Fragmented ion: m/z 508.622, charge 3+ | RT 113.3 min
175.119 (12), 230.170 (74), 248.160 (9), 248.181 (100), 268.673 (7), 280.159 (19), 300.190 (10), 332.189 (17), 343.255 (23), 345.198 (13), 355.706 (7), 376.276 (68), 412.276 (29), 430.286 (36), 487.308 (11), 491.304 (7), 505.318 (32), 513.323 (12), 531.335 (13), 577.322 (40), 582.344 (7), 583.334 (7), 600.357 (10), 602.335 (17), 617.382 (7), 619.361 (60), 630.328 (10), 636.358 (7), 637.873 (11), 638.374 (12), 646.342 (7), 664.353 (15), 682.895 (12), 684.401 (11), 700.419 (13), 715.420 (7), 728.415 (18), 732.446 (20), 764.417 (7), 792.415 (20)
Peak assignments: whole tag 230.170, b1 343.255, y1 376.276, b2-H2O 412.276, b2 430.286, y2-H2O 487.308, y2 505.318, b3-CH4SO 513.323, b3 577.322, b4-CH4SO 600.357, y3-NH3 602.335, y3 619.361, a4 636.358, b4-H2O 646.342, b4 664.353, y4-NH3 715.420, b5-CH4SO 728.415, y4 732.446, a5 764.417, b5 792.415
Peptide call: (tmt)-LSM(ox)SQLNEK(tmt), probability 0.99
Modified residues: a TMT 6/10/11-plex tag on the N-terminus, oxidation on M3 and a TMT 6/10/11-plex tag on K9
Theoretical neutral mass: 1522.8431 Da
Bonds covered: 8 of 8
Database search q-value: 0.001
From protein: ATP-dependent RNA helicase A (DHX9, Q08211)

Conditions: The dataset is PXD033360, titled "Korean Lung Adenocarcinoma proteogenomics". Source species: Homo sapiens. The proteins underwent trypsin digestion. The measurements used Q Exactive as the mass spectrometer and HCD for fragmentation.